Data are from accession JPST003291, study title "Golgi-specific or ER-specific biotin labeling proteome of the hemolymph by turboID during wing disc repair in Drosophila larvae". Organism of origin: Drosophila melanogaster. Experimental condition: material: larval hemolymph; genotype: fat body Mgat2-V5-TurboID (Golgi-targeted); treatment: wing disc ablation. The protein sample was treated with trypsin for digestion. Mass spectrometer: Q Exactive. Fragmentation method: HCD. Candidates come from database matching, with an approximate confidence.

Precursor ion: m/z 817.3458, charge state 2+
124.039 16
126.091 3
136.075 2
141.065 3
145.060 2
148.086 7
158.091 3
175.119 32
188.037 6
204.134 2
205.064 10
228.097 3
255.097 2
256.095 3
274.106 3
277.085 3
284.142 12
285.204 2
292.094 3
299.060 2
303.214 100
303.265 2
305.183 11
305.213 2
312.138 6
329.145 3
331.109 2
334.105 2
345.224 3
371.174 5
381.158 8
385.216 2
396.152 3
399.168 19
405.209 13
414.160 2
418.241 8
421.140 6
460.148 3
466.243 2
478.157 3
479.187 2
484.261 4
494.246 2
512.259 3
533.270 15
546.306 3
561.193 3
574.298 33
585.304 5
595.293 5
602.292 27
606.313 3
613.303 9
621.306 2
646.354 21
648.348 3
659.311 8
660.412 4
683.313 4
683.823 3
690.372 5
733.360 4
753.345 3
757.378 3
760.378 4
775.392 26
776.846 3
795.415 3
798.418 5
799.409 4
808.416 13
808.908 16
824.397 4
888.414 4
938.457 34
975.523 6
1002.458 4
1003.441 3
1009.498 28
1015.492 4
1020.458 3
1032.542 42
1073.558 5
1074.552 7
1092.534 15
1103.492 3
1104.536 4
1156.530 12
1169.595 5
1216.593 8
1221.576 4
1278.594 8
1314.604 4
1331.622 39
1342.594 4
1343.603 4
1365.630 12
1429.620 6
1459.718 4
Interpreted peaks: 175.119: y1; 405.209: y3; 533.270: y4; 646.354: y5; 775.392: y6; 938.457: y7; 1009.498: y8; 1156.530: y9; 1342.594: y11; 1429.620: y12; 205.064: b2; 292.094: b3; 478.157: b5; 158.091: y1-NH3; 757.378: y6-H2O; 1092.534: y9-CH4SO; 1221.576: y10-CH4SO; 1278.594: y11-CH4SO; 1365.630: y12-CH4SO; 141.065: b2-CH4SO; 228.097: b3-CH4SO; 331.109: b4-H2O; 414.160: b5-CH4SO; 460.148: b5-H2O; 561.193: b6-CH4SO; 256.095: SGE-H2O internal; 274.106: SGE internal; 334.105: GEM(ox) internal; 421.140: M(ox)SGE internal; 136.075: immonium Y; 1343.603: y11 isotope
Possible peptides: {"GM(ox)SGEM(ox)AYELQTER": "99%"}
Modified residues: oxidation on M2 and oxidation on M6 | Chemical formula: C65H104N18O27S2 | Intensity explained: 34% | Bonds covered: 10 of 13 | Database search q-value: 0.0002 | Taxon: Drosophila melanogaster